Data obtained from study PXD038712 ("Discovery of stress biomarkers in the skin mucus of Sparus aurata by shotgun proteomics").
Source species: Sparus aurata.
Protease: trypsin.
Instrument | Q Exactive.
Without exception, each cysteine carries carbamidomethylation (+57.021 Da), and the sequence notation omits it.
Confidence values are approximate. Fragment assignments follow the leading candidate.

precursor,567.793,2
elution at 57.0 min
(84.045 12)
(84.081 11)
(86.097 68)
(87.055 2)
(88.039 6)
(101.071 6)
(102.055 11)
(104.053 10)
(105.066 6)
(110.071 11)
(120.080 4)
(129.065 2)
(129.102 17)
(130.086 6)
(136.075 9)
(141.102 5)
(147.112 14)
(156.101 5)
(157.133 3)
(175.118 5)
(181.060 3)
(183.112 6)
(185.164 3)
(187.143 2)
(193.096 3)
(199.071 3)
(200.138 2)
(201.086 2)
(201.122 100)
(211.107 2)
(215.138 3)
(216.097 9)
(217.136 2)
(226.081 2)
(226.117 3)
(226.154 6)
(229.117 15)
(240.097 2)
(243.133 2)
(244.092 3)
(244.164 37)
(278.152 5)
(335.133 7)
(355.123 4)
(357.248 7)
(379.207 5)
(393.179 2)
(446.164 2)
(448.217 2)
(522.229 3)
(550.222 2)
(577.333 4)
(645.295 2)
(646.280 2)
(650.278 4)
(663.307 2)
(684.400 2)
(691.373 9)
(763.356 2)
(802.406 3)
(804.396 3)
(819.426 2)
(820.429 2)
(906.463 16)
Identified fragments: y1 (147.112), y2 (244.164), y3 (357.248), y5 (577.333), y6 (691.373), y7 (819.426), y8 (906.463), b2 (229.117), y1-H2O (129.102), y1-NH3 (130.086), y2-H2O (226.154), y7-NH3 (802.406), b2-H2O (211.107), a1 (88.039), a2 (201.122), internal SQ (216.097), internal NGY (335.133), internal NGYL (448.217), imm(Q-NH3) (84.045), imm(K-NH3) (84.081), imm(L/I) (86.097), imm(N) (87.055), imm(Q) (101.071), imm(Y) (136.075)
Proposed peptides:
1) DISQNGYLPK	99%
Theoretical neutral mass: 1133.5717 Da
Explained intensity: 72%
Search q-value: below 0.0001
Observed mass: 1133.571 Da